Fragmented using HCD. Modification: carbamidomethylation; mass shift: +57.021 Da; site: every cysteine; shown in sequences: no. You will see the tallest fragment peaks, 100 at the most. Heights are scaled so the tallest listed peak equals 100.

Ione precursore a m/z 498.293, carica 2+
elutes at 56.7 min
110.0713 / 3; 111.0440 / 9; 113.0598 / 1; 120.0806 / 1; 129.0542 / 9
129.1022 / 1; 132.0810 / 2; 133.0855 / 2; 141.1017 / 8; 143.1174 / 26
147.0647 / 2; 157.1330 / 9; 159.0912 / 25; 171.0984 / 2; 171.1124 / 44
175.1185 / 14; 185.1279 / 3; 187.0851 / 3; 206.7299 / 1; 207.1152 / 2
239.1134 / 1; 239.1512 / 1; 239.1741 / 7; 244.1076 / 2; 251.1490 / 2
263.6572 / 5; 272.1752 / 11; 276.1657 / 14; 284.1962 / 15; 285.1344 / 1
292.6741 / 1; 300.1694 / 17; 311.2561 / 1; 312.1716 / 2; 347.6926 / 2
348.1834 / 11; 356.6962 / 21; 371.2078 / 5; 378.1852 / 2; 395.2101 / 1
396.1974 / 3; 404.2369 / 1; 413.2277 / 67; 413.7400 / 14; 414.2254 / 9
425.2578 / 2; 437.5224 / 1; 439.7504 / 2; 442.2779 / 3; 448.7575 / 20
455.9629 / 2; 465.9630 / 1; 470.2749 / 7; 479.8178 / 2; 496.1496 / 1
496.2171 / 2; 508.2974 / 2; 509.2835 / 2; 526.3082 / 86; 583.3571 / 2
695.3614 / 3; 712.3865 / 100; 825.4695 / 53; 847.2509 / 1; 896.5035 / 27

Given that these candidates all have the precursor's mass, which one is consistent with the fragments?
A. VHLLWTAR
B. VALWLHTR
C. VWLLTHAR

B, namely VALWLHTR.

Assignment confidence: firm, 99%
Peaks accounted for: 110.0713 -> imm(H), 143.1174 -> a2+, 157.1330 -> internal-AL-CO, 159.0912 -> imm(W), 171.1124 -> b2+, 175.1185 -> y1+, 185.1279 -> internal-AL, 239.1134 -> internal-HT, 251.1490 -> internal-LH, 263.6572 -> y4++, 272.1752 -> internal-LW-CO, 276.1657 -> y2+, 284.1962 -> b3+, 300.1694 -> internal-LW, 347.6926 -> y5-H2O++, 348.1834 -> y5-NH3++, 356.6962 -> y5++, 371.2078 -> internal-ALW, 395.2101 -> y3-H2O+, 396.1974 -> y3-NH3+, 404.2369 -> y6-H2O++, 413.2277 -> y3+, 439.7504 -> y7-H2O++, 442.2779 -> a4+, 448.7575 -> y7++, 470.2749 -> b4+, 508.2974 -> y4-H2O+, 509.2835 -> y4-NH3+, 526.3082 -> y4+, 583.3571 -> b5+, 695.3614 -> y5-NH3+, 712.3865 -> y5+, 825.4695 -> y6+, 896.5035 -> y7+